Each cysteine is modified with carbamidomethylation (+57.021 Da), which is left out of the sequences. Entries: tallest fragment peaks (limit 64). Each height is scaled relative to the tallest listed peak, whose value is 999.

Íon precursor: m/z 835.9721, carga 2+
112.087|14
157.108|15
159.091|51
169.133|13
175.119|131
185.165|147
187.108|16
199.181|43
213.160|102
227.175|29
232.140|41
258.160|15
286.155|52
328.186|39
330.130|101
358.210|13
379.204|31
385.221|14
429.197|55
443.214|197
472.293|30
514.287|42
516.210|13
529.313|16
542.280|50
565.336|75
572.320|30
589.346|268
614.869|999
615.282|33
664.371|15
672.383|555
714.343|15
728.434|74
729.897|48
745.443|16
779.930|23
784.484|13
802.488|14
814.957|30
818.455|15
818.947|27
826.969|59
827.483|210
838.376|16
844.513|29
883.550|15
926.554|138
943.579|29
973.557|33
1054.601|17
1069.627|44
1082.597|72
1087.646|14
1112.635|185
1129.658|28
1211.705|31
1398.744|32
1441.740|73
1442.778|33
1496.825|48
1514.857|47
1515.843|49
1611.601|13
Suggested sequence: IVDDVWVVRPLFGR 0.99
Molecular formula: C79H123N21O19 | Mass error: -0.5 ppm | Source protein: Acid phosphatase type 7 (ACP7, Q6ZNF0) | Location: 421-434
Assignments: 112.087 [immonium R-NH3], 157.108 [y1-H2O], 159.091 [immonium W], 175.119 [y1], 185.165 [a2], 213.160 [b2], 232.140 [y2], 258.160 [internal-VW-CO], 286.155 [internal-VW], 328.186 [b3], 330.130 [internal-VDD], 358.210 [internal-PLF], 379.204 [y3], 385.221 [internal-VWV], 429.197 [internal-VDDV], 443.214 [b4], 472.293 [y8 2+], 514.287 [a5], 516.210 [internal-DDVW], 542.280 [b5], 565.336 [y9 2+], 572.320 [y5-NH3], 589.346 [y5], 614.869 [y10 2+], 672.383 [y11 2+], 729.897 [y12 2+], 745.443 [y6], 826.969 [precursor-H2O 2+], 827.483 [y7-NH3], 844.513 [y7], 926.554 [y8-NH3], 943.579 [y8], 1054.601 [a9], 1082.597 [b9], 1112.635 [y9-NH3], 1129.658 [y9], 1211.705 [y10-NH3], 1496.825 [b13]

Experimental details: This sample is of Homo sapiens origin. Peptides were produced with trypsin as the protease. Dissociation method: HCD.